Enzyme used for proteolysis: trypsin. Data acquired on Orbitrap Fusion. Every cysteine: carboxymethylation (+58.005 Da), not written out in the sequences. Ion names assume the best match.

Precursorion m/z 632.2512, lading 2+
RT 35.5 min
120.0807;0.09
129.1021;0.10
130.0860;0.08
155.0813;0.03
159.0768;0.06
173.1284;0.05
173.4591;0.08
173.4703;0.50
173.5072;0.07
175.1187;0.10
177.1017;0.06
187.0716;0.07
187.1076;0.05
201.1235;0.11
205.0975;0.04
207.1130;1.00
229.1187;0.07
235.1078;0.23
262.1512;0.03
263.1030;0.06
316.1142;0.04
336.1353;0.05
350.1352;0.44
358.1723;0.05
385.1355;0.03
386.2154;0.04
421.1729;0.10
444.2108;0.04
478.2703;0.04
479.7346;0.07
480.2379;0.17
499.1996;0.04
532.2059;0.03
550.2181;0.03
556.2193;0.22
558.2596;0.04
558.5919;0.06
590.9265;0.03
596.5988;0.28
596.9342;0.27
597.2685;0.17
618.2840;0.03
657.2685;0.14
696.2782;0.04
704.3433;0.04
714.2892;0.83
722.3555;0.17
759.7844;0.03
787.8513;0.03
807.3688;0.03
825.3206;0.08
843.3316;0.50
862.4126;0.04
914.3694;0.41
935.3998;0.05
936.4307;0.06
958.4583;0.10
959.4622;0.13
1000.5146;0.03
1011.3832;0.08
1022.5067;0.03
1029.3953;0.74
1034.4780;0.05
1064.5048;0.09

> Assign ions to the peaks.
175.1187  y1
336.1353  y2
499.1996  y3
556.2193  y4
657.2685  y5
714.2892  y6
843.3316  y7
914.3694  y8
1029.3953  y9
235.1078  b2
350.1352  b3
421.1729  b4
550.2181  b5
696.2782  y6-H2O
825.3206  y7-H2O
1011.3832  y9-H2O
532.2059  b5-H2O
207.1130  a2
159.0768  internal GT
187.0716  internal DA
263.1030  internal FD
316.1142  internal DAE
120.0807  F immonium

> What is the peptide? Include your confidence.
1. SFDAEGTGYCR (99%)

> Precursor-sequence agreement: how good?
Theoretical m/z = 632.2510, thus error = +0.4 ppm.

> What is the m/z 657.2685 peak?
The signal at m/z 657.2685 is annotated y5: the last 5 residues (TGYCR), charge 1+.

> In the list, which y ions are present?
y1, y2, y3, y4, y5, y6, y7, y8 and y9.